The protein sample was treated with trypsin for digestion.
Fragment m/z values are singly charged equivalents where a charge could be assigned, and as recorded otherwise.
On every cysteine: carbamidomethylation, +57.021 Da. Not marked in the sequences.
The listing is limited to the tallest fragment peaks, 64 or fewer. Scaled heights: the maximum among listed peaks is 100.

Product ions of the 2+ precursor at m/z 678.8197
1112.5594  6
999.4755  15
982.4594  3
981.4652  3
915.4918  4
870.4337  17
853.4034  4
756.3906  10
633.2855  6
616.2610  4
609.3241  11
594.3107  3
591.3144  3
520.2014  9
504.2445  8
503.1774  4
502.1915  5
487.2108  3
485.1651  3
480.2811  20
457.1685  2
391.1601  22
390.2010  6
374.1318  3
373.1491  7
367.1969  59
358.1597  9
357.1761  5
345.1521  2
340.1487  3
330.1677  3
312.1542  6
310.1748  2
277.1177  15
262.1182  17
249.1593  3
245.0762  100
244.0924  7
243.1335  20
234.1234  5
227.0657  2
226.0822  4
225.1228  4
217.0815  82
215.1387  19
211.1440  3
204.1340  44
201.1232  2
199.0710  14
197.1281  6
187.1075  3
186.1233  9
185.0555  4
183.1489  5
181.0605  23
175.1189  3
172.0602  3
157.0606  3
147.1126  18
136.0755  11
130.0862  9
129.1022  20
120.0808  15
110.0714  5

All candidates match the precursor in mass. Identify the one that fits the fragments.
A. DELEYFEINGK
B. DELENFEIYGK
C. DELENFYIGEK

DELENFEIYGK, labeled B.

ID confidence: almost certain, 99%
Annotation: 147.1126 is y1, 204.1340 is y2, 367.1969 is y3, 480.2811 is y4, 609.3241 is y5, 756.3906 is y6, 870.4337 is y7, 999.4755 is y8, 1112.5594 is y9, 245.0762 is b2, 358.1597 is b3, 129.1022 is y1-H2O, 130.0862 is y1-NH3, 186.1233 is y2-H2O, 187.1075 is y2-NH3, 591.3144 is y5-H2O, 853.4034 is y7-NH3, 981.4652 is y8-H2O, 227.0657 is b2-H2O, 340.1487 is b3-H2O, 217.0815 is a2, 330.1677 is a3, 215.1387 is int(EL-CO), 225.1228 is int(EL-H2O), 226.0822 is int(EN-H2O), 234.1234 is int(NF-CO), 243.1335 is int(EL), 244.0924 is int(EN), 262.1182 is int(NF), 277.1177 is int(FE), 357.1761 is int(LEN), 373.1491 is int(ENF-H2O), 390.2010 is int(FEI), 391.1601 is int(ENF), 504.2445 is int(LENF), 520.2014 is int(ENFE), 120.0808 is immonium F, 136.0755 is immonium Y